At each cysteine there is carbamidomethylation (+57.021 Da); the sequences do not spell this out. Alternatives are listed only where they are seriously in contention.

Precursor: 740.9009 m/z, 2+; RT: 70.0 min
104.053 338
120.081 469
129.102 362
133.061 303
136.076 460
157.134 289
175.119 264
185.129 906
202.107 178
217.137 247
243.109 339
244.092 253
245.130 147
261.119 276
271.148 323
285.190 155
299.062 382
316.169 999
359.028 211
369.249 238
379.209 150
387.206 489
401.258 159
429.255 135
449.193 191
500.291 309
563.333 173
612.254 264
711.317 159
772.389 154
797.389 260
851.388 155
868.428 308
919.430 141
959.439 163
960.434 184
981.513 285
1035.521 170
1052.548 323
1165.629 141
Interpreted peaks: 104.053 Imm-M | 133.061 y1 | 157.134 a2 | 185.129 b2 | 217.137 internal ML-CO | 243.109 y2-H2O | 244.092 y2-NH3 | 245.130 internal ML | 261.119 y2 | 316.169 b3 | 369.249 internal LAIA | 379.209 internal IAGH | 387.206 internal AMLA | 401.258 a4 | 429.255 b4 | 500.291 b5 | 797.389 y7 | 868.428 y8 | 981.513 y9 | 1035.521 y10-NH3 | 1052.548 y10 | 1165.629 y11
Likeliest peptide: IAMLAIAGHLTQQN (confidence 99%)
PTMs: none | Calculated mass: 1479.7868 Da | Precursor error: +0.3 ppm | Share of listed intensity explained: 62% | Bond coverage: 8 of 13 | Specificity: one end was not made by the enzyme | Order taken from the database: I1-A2, G8-Q12

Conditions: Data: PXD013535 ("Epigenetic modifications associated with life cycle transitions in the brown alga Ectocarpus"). The sample was obtained from Ectocarpus siliculosus. The study surveys histone post-translational modifications in the brown alga Ectocarpus by mass spectrometry of gel-purified histones. It combines this census with ChIP-seq and RNA-seq of sporophyte and gametophyte generations to relate histone marks to generation-biased gene expression. The deposited runs are identification runs. Sample conditions: strain: Ec32; material: histones from isolated nuclei; extract: acid-extracted histones, SDS-PAGE gel band, protease digest. Digested with trypsin. MS2 spectra: HCD, acquired on Q Exactive HF-X.